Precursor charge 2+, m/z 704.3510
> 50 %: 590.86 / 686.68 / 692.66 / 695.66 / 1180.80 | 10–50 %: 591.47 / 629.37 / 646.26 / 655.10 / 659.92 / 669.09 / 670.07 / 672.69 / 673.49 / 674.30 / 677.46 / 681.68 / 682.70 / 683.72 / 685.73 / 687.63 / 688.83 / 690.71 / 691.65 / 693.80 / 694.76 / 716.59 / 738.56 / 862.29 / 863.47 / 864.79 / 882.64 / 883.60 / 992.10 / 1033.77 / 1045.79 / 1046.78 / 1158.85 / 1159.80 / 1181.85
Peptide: VQFGLM[Oxidation]SPDEIR
Confidence: 99%
Other contenders: none in contention
Chemical formula: C61H98N16O20S | Calculated mass: 1406.6864 Da | Error: +0.7 ppm | Intensity explained: 42% | Precursor neutral mass: 1406.687 Da | Residues the ladder does not order: G4-L5, P8-R12
Ion assignments:
- 590.86: y10^2
- 629.37: y5
- 655.10: y11^2
- 692.66: b6
- 693.80: b6 isotope
- 695.66: p-H2O^2
- 716.59: y6
- 863.47: y7
- 1033.77: y9
- 1180.80: y10
- 1181.85: y10 isotope

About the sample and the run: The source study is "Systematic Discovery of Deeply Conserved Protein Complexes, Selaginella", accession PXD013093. The sample originates from Selaginella moellendorffii. Sample details: run type: fraction series; material: green tissue; extract: native protein extract, size exclusion chromatography; fraction: SEC fraction 12. The protease here was trypsin. Spectrometer: Orbitrap Fusion Lumos. The fragment scans are low resolution (about ±0.5 m/z).